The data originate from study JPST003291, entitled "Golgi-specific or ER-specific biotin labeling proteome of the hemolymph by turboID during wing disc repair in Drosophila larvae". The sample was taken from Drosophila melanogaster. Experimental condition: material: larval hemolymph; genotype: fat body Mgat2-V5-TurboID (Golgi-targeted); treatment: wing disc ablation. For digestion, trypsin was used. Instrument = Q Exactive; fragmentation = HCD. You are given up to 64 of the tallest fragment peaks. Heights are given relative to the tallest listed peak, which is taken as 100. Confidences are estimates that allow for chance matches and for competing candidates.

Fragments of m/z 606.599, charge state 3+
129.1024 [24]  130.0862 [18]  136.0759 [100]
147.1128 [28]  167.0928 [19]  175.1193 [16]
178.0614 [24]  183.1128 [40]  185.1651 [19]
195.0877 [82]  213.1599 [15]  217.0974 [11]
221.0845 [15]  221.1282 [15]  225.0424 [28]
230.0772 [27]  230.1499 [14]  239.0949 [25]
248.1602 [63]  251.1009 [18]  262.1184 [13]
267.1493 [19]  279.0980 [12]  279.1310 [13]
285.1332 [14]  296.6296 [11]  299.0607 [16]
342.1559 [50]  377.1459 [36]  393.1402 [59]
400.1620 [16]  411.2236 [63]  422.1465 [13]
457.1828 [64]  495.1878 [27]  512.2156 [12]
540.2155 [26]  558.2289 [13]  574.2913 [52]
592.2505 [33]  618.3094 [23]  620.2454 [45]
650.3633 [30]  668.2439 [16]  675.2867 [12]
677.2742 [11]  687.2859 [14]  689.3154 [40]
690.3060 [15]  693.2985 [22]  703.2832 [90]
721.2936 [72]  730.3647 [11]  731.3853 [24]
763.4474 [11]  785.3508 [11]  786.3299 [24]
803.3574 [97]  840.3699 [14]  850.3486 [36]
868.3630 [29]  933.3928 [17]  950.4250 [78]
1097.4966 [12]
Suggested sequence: GHFDYTFFNDYYTK
P(correct): 0.99
Modifications: none; Elemental formula: C88H108N18O25; Bond coverage: 12 of 13; From protein: Larval serum protein 1 beta chain (Lsp1beta, P11996); Residues: 772-785; Species: Drosophila melanogaster; Measured neutral mass: 1816.775 Da; Termini: one end was not made by the enzyme; Stretches of unproven order: G1-H2
Labelled peaks: y1+ at 147.1128, y2+ at 248.1602, y3+ at 411.2236, y4+ at 574.2913, y5+ at 689.3154, y6+ at 803.3574, y7+ at 950.4250, y8+ at 1097.4966, b2+ at 195.0877, b3+ at 342.1559, b4+ at 457.1828, b5+ at 620.2454, b6+ at 721.2936, b7+ at 868.3630, y1-H2O+ at 129.1024, y1-NH3+ at 130.0862, y2-H2O+ at 230.1499, y4-NH3++ at 279.1310, y6-H2O+ at 785.3508, y6-NH3+ at 786.3299, y7-NH3+ at 933.3928, b6-H2O+ at 703.2832, b7-H2O+ at 850.3486, a2+ at 167.0928, a5+ at 592.2505, a6+ at 693.2985, a7+ at 840.3699, internal-ND at 230.0772, internal-DY-CO at 251.1009, internal-FN at 262.1184, internal-DY at 279.0980, internal-HF at 285.1332, internal-FND at 377.1459, internal-NDY at 393.1402, internal-HFD at 400.1620, immonium Y at 136.0759